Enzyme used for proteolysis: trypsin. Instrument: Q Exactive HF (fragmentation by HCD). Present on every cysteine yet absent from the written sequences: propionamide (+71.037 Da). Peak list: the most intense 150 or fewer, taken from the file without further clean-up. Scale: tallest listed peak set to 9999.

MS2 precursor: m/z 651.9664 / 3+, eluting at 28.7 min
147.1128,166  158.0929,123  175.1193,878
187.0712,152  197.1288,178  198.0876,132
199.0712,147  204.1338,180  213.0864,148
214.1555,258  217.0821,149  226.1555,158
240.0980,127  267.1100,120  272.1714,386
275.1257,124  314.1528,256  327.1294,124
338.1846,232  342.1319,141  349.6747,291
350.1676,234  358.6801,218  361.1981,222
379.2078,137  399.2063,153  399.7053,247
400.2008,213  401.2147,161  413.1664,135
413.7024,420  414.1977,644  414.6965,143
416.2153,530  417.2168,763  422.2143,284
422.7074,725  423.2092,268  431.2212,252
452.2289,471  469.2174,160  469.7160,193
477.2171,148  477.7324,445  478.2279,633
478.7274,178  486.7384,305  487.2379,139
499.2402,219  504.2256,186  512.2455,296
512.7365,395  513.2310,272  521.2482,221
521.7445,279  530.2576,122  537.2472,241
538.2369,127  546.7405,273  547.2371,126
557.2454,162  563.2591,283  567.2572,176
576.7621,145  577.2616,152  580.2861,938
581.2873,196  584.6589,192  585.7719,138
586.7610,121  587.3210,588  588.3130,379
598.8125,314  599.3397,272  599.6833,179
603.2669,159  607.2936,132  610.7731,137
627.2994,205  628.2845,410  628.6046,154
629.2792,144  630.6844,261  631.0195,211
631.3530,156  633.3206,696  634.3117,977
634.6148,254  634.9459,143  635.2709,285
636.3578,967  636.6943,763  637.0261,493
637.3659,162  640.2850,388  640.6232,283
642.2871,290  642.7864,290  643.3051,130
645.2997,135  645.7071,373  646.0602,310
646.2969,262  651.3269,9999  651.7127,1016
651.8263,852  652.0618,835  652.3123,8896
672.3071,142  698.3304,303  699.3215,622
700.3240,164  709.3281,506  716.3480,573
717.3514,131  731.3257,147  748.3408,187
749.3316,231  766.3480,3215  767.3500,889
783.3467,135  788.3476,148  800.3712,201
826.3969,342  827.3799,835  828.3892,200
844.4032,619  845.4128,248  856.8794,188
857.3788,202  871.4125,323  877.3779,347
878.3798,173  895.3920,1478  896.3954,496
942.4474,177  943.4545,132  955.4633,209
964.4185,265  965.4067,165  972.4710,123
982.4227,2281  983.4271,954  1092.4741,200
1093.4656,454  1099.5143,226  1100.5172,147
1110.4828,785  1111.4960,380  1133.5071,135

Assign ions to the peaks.
y1-NH3 = 158.09, y1 = 175.12, internal EG = 187.07, internal SE-H2O = 199.07, a2 = 214.16, internal SE = 217.08, internal HE = 267.11, internal HH = 275.13, b5-H2O(2+) = 314.15, y2 = 338.18, b6-H2O(2+) = 349.67, b6-NH3(2+) = 350.17, b6(2+) = 358.68, b3-H2O = 361.20, b3 = 379.21, b7-H2O(2+) = 413.70, b7-NH3(2+) = 414.20, b7-NH3(2+) iso1 = 414.70, b7(2+) = 422.71, b7(2+) iso1 = 423.21, y3 = 452.23, b8-H2O(2+) = 477.73, b8-NH3(2+) = 478.23, b8-NH3(2+) iso1 = 478.73, b8(2+) = 486.74, b8(2+) iso1 = 487.24, b4-NH3 = 499.24, b9-H2O(2+) = 521.25, b9-NH3(2+) = 521.74, b9(2+) = 530.26, y9-H2O(2+) = 546.74, y9-H2O(2+) iso1 = 547.24, y4-NH3 = 563.26, y4 = 580.29, y4 iso1 = 581.29, b10-H2O(2+) = 585.77, y10-H2O(2+) = 610.77, b5-H2O = 627.30, b5-NH3 = 628.28, precursor-NH3(3+) = 646.30, b6-H2O = 698.33, b6-NH3 = 699.32, b6-NH3 iso1 = 700.32, y5 = 709.33, b6 = 716.35, b6 iso1 = 717.35, y6-H2O = 748.34, y6-NH3 = 749.33, y6 = 766.35, y6 iso1 = 767.35, y13(2+) = 788.35, b7-H2O = 826.40, b7-NH3 = 827.38, b7-NH3 iso1 = 828.39, b7 = 844.40, b7 iso1 = 845.41, y14(2+) = 856.88, y14(2+) iso1 = 857.38, y7-H2O = 877.38, y7-H2O iso1 = 878.38, y7 = 895.39, y7 iso1 = 896.40, y8-H2O = 964.42, y8-NH3 = 965.41, b8 = 972.47, y8 = 982.42, y8 iso1 = 983.43, y9-H2O = 1092.47, y9-NH3 = 1093.47, y9 = 1110.48, y9 iso1 = 1111.50

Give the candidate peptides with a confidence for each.
QLHHEAQQSEGEQNYR
Estimated confidence: 99%

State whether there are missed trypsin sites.
No missed sites.